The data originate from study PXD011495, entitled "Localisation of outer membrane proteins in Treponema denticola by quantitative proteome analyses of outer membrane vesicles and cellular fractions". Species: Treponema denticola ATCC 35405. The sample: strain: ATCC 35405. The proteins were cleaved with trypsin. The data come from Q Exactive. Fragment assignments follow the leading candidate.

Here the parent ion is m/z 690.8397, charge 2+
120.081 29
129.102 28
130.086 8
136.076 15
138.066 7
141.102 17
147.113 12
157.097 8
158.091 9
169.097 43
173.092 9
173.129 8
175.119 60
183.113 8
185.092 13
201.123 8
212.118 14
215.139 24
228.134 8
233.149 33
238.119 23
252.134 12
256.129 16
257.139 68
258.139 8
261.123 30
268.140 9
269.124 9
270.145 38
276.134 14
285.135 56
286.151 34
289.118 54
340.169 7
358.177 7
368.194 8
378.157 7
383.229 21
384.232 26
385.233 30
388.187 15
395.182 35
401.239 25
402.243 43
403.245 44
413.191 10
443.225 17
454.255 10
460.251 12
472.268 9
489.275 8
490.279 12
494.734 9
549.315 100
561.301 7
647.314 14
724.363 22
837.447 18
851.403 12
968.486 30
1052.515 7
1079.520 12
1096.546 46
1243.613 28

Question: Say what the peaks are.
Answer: 175.119 y(1) | 460.251 y(4) | 561.301 y(5) | 724.363 y(6) | 837.447 y(7) | 968.486 y(8) | 1096.546 y(9) | 1243.613 y(10) | 285.135 b(2) | 413.191 b(3) | 158.091 y(1)-NH3 | 443.225 y(4)-NH3 | 1079.520 y(9)-NH3 | 395.182 b(3)-H2O | 257.139 a(2) | 120.081 immonium F | 136.076 immonium Y

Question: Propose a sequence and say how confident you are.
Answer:
  HFQMIYTPTSR (0.99)